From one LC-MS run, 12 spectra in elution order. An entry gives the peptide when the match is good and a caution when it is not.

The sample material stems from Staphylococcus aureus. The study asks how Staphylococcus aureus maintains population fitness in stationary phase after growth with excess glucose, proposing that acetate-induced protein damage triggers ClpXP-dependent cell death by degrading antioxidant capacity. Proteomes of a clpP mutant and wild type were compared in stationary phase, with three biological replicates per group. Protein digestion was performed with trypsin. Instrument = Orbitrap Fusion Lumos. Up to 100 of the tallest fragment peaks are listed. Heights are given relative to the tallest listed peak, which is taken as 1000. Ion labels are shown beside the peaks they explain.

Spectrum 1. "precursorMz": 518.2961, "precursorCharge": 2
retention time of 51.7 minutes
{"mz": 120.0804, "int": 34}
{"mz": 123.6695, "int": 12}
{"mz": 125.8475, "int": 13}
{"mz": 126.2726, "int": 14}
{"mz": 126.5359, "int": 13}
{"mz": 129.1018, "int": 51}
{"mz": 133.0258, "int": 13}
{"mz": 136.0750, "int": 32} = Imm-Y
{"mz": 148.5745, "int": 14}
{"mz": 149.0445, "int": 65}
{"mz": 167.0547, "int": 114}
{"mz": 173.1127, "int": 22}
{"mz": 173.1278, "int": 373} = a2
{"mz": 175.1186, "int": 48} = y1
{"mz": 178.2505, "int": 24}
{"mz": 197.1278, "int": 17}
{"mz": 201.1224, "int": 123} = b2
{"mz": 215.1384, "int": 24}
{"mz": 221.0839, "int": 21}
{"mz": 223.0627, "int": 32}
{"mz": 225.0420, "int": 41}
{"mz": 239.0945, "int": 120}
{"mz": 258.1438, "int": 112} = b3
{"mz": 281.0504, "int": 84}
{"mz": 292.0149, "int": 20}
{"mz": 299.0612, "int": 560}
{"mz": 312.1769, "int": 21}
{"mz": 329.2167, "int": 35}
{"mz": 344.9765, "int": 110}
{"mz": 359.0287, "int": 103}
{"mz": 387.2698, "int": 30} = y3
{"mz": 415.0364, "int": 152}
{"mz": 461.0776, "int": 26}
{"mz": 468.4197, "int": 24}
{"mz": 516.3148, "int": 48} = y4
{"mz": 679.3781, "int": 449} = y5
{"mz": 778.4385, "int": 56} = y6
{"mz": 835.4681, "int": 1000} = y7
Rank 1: SLGVYEIVR
Assignment confidence: firm, 99%
Alternatives: -
Theoretical neutral mass: 1034.5760 Da | Error: +1.5 ppm

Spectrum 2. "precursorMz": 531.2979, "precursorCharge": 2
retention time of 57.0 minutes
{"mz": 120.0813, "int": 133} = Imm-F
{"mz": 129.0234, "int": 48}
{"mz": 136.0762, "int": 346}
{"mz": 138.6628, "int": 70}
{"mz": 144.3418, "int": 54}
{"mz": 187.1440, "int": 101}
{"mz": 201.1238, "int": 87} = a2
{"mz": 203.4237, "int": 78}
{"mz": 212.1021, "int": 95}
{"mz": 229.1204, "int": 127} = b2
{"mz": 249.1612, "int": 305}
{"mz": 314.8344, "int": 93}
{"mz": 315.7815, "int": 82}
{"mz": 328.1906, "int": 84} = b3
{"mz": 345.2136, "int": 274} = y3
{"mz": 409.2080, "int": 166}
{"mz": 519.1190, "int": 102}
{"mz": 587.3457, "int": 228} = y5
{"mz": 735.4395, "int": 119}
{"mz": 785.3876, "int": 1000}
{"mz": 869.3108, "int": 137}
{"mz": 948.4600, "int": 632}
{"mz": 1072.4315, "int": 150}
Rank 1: IDVFLEPTK
Assignment confidence: firm, 98%
Alternatives: -
Theoretical neutral mass: 1060.5805 Da | Error: +0.7 ppm

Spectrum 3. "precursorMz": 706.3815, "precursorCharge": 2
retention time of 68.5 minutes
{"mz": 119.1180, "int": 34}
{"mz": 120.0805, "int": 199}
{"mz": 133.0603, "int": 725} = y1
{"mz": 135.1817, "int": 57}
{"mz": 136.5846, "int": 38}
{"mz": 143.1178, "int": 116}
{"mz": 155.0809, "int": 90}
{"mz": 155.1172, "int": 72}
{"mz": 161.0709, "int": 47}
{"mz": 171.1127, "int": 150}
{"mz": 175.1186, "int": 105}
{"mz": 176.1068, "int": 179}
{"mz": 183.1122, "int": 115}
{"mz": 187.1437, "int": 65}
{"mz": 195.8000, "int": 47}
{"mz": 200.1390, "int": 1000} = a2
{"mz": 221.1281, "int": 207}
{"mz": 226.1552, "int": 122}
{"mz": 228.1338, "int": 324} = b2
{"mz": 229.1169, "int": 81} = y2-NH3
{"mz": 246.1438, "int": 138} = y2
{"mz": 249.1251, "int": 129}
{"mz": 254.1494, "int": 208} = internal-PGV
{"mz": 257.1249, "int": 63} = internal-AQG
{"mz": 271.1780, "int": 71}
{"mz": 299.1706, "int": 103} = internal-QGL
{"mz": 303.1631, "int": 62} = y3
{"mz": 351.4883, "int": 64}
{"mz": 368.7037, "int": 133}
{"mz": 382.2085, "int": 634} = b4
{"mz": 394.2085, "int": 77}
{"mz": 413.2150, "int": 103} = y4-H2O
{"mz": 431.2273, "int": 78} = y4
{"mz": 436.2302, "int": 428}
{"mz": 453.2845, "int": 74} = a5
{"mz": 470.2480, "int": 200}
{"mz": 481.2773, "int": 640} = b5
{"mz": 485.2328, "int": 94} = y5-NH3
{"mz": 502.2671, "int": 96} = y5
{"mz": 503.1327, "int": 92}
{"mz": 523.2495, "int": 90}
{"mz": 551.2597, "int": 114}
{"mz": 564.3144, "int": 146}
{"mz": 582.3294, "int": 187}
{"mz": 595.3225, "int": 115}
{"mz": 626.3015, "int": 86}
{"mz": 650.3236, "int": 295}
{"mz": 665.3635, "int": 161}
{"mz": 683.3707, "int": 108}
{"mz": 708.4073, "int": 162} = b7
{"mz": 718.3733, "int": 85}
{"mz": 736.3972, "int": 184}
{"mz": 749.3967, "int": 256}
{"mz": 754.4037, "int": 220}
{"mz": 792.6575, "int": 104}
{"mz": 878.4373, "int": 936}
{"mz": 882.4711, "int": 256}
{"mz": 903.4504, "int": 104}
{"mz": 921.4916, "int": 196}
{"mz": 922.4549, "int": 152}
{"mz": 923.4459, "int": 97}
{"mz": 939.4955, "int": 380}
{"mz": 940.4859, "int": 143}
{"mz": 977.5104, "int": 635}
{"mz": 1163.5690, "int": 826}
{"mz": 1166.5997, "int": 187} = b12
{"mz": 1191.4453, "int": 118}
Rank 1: NIPGVQVTTAQGLN
Assignment confidence: firm, 99%
Alternatives: -
Theoretical neutral mass: 1410.7467 Da | Error: +1.2 ppm

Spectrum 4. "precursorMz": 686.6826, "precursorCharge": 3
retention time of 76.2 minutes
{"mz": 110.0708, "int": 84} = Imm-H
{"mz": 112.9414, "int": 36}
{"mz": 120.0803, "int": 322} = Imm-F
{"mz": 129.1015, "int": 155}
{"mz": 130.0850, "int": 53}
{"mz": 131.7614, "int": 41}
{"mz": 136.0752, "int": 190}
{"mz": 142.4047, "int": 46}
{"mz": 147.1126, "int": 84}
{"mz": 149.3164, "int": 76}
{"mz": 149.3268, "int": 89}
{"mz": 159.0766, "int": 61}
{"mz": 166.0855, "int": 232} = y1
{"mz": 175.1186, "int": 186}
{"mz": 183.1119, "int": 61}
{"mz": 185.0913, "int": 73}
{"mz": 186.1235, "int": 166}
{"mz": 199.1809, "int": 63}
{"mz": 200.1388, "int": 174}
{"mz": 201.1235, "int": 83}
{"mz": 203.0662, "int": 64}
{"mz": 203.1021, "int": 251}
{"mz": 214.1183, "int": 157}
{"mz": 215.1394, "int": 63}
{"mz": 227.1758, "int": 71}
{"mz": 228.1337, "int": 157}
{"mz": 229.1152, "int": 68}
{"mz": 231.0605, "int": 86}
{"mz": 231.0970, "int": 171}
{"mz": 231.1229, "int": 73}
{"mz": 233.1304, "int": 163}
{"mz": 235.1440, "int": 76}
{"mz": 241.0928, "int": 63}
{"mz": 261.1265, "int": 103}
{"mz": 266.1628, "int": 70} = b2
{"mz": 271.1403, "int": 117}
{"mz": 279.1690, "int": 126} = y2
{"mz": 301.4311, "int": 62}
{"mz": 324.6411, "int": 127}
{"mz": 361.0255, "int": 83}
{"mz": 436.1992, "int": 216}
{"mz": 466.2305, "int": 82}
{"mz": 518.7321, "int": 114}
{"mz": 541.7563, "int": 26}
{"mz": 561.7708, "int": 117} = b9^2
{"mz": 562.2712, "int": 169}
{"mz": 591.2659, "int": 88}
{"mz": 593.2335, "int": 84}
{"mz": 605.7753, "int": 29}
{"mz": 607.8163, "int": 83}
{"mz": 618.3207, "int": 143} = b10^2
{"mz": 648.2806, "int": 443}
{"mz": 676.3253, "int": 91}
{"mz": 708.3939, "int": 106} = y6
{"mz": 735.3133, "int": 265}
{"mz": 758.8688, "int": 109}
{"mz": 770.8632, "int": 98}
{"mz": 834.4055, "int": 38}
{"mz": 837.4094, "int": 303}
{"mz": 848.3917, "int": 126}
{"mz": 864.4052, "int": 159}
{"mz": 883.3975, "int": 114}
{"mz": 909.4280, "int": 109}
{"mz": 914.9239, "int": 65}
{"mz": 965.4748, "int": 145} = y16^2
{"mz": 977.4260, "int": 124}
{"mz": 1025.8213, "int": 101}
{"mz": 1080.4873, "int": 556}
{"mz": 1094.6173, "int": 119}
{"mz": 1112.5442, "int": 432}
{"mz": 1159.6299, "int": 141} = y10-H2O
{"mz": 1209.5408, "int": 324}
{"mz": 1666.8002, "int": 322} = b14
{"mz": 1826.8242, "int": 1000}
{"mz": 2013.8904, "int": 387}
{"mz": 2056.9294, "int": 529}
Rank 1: KHPNQEM(+15.99)IQIDTTNILF
Assignment confidence: good, 85%
Alternatives: -
Theoretical neutral mass: 2057.0252 Da | Error: +0.4 ppm

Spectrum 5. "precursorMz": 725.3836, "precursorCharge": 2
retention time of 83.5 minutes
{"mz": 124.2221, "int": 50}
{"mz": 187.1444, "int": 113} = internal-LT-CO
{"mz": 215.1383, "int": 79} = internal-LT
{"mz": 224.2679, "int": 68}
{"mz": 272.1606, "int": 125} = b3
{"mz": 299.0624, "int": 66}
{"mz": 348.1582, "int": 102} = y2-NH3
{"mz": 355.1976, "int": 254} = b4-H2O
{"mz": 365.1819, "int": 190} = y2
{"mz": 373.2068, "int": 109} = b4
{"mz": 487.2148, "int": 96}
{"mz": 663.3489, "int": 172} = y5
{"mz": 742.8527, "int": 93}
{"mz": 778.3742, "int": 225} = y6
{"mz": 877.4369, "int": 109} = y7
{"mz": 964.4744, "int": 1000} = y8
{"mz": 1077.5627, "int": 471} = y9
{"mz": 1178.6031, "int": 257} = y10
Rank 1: TGLTISVDNAIW(+31.99)K
Assignment confidence: good, 90%
Alternatives: -
Theoretical neutral mass: 1448.7511 Da | Error: +1.1 ppm

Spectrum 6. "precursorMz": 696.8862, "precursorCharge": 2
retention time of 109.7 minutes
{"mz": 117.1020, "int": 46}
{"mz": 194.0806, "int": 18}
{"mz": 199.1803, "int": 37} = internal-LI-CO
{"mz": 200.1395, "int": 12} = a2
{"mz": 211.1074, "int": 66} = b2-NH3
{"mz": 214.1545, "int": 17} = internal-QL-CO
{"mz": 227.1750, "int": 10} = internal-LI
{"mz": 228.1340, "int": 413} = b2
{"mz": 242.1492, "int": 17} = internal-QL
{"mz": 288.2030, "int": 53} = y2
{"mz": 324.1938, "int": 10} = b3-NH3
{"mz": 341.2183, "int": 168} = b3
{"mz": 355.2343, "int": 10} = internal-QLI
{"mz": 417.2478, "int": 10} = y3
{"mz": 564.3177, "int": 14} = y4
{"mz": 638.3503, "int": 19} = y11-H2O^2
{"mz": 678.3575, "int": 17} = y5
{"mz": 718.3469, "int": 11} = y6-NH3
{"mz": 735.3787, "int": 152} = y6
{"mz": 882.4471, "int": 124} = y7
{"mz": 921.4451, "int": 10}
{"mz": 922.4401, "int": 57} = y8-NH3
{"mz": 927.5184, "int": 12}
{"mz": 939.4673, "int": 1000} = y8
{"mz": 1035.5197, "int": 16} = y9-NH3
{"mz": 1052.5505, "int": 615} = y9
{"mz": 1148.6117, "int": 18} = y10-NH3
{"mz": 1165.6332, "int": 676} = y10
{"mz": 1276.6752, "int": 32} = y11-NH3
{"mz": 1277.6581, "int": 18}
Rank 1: VQLIGFGNFEVR(+14.02)
Assignment confidence: fair, 80%
Alternatives: VQLIGFGNFE(+14.02)VR [speculative, 5%]
Too few site-determining ions to place the modification firmly.

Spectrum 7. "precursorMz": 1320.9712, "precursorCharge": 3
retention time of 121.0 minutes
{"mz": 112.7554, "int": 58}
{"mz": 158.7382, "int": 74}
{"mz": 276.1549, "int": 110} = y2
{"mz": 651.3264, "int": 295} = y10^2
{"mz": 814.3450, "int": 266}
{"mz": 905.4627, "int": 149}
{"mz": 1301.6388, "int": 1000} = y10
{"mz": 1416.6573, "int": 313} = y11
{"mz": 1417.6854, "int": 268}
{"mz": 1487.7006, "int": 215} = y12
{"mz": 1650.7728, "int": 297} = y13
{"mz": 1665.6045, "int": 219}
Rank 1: GVSVEAELGTVGGQEDDVVADGIIYADPK(+42.01)EC(+57.02)QELVEK
Assignment confidence: tentative, 40%
Alternatives: -

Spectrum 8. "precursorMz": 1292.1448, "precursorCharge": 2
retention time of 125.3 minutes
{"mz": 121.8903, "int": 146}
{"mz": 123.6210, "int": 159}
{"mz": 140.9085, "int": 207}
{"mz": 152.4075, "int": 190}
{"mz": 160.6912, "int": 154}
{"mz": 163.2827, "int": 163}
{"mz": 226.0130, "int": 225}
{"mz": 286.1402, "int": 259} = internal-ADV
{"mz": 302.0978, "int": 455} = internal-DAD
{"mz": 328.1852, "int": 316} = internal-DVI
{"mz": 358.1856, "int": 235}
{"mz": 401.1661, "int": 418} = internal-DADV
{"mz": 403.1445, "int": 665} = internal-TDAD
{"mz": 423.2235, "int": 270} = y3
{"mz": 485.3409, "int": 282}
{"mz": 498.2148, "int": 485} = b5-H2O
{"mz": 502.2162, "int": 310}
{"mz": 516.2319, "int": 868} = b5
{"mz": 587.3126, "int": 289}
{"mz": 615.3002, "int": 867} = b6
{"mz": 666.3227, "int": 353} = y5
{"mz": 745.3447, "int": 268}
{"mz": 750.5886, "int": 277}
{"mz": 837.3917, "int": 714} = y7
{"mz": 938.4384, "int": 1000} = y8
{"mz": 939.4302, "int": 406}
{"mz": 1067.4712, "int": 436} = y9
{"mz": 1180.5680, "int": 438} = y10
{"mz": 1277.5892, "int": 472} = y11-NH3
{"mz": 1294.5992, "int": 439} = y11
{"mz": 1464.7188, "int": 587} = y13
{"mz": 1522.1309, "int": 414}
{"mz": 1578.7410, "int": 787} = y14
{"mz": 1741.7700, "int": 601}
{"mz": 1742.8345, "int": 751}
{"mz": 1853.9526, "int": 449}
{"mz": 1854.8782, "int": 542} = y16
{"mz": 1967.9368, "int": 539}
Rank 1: LTDADVILYNGLNLETGNGWFEK with an M+1 precursor
Assignment confidence: firm, 99%
Alternatives: -
Theoretical neutral mass: 2581.2700 Da

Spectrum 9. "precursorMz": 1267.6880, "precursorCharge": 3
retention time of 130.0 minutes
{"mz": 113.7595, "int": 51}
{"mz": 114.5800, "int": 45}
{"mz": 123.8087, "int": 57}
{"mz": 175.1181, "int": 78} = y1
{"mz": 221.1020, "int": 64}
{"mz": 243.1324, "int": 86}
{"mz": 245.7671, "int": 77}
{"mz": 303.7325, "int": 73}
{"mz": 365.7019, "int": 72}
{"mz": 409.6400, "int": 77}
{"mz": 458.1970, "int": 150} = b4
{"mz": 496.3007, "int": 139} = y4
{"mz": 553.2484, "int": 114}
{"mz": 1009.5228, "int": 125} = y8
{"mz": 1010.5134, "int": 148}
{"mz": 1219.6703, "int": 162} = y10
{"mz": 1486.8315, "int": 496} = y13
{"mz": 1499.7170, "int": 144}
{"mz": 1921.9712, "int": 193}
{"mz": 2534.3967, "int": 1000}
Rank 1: EAQEIYNIVLEAETSAIQAIKPGIPLK(+42.01)DIDHIAR
Assignment confidence: tentative, 40%
Alternatives: -

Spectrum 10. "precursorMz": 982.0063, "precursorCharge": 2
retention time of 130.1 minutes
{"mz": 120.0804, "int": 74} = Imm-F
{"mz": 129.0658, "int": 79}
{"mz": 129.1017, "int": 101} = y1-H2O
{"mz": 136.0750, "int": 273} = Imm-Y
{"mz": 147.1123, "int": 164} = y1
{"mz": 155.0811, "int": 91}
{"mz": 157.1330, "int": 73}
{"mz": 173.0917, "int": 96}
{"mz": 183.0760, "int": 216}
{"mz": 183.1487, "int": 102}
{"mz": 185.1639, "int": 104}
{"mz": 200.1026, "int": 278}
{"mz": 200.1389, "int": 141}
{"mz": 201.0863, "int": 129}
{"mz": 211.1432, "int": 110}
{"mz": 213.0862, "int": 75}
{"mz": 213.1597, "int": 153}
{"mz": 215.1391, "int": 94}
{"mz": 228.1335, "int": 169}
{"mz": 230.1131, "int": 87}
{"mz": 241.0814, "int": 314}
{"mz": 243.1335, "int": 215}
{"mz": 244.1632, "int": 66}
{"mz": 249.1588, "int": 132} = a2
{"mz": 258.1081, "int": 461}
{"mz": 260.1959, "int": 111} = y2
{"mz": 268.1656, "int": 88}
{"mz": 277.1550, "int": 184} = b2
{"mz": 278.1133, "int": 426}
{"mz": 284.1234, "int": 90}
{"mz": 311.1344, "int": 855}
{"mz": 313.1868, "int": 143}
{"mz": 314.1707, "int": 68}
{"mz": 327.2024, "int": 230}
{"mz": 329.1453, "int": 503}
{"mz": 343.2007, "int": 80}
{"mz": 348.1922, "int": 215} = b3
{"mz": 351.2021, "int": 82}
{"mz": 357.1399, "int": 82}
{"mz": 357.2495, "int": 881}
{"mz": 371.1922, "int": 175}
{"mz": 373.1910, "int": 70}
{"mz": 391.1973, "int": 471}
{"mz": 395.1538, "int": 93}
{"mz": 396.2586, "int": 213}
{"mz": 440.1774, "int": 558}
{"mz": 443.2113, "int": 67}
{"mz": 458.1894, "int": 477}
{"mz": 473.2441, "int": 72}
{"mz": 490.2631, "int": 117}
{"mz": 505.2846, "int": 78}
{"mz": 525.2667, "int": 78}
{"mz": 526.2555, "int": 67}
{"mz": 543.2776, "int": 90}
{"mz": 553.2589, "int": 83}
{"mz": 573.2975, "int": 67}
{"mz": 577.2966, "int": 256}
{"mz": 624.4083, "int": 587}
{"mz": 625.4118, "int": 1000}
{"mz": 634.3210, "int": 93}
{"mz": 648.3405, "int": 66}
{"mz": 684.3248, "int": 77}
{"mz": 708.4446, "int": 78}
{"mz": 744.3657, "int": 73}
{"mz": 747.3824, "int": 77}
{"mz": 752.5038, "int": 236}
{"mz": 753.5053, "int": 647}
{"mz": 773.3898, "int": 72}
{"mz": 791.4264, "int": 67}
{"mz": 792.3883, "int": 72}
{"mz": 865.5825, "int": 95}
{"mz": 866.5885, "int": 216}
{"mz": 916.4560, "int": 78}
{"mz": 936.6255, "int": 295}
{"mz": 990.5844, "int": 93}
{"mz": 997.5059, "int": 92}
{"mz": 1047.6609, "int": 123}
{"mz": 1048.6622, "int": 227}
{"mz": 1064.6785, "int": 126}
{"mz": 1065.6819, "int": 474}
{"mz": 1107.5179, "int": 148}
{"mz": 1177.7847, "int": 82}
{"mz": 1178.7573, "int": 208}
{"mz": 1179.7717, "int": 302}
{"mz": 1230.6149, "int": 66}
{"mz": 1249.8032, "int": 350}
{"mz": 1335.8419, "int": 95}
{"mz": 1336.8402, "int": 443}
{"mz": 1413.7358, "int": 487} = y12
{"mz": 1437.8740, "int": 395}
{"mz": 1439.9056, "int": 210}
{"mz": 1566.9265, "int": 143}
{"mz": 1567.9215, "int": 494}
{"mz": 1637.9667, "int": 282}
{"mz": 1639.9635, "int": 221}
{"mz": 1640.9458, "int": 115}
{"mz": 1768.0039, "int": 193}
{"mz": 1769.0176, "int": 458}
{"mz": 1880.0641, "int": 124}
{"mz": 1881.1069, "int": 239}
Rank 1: YLAMAPQFFGVISDYLK
Assignment confidence: speculative, 30%
Alternatives: -

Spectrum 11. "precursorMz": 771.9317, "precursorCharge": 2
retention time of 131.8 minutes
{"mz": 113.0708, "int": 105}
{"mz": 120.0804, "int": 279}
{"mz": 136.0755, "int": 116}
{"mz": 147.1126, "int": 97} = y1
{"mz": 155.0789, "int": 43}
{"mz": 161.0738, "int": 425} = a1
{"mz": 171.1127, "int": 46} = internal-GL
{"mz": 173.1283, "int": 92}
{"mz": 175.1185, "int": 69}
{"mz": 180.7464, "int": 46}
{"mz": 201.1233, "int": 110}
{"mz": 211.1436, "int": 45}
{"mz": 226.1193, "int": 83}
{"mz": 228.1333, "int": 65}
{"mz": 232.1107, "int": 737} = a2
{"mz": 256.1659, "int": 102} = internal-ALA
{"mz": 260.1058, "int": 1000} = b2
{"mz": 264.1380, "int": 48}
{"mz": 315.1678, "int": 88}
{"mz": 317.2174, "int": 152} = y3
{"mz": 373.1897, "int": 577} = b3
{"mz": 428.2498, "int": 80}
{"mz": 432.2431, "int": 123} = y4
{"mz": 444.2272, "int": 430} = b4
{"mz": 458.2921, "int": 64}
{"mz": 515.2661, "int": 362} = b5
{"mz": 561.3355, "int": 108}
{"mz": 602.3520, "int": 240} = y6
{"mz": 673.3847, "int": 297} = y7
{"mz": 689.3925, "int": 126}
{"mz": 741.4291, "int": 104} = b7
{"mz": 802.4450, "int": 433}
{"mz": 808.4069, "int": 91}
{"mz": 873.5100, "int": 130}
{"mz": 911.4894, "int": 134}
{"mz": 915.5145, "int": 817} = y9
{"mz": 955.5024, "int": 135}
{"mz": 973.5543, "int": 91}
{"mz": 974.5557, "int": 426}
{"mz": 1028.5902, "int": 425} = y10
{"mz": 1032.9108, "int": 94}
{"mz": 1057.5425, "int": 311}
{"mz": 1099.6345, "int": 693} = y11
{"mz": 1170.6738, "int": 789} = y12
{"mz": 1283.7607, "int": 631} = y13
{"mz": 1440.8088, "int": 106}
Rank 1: (+57.02)-MALAAILEAGLDGIK
Assignment confidence: fair, 70%
Alternatives: M(+57.02)ALAAILEAGLDGIK [speculative, 5%]
Too few site-determining ions to place the modification firmly.

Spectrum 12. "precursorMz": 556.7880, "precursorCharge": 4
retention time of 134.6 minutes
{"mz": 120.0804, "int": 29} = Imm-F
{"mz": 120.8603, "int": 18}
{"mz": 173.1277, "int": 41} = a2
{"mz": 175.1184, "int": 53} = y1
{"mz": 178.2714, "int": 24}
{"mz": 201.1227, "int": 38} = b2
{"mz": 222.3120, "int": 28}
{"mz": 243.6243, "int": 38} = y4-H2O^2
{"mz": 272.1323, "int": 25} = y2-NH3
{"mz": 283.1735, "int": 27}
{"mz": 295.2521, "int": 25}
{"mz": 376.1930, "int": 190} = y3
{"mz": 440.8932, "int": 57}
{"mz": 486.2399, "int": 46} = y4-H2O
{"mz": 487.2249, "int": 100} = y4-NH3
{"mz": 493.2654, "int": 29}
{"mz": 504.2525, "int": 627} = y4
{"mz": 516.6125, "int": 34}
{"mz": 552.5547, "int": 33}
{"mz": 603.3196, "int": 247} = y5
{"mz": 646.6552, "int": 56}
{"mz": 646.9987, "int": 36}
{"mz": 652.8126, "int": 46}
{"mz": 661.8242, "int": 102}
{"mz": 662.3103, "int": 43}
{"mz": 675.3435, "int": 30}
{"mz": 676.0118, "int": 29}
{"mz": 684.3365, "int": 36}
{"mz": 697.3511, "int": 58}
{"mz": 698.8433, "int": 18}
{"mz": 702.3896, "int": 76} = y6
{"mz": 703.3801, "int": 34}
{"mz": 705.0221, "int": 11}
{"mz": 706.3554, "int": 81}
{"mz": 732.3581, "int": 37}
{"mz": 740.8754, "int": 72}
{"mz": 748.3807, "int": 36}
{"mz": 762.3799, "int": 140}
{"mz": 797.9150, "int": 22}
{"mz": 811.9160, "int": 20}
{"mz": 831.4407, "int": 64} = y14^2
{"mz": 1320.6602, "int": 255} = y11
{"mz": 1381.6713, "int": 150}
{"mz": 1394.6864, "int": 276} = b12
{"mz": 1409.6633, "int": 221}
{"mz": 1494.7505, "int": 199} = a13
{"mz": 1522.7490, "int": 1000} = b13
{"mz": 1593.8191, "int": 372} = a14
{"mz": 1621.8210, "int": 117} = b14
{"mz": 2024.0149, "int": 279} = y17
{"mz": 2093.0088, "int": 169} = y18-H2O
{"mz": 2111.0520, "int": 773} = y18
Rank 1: ISSFQDILPLLEQVVQSNR + a calcium ion in place of two protons (+37.947 Da) (site open)
Assignment confidence: good, 90%
Alternatives: -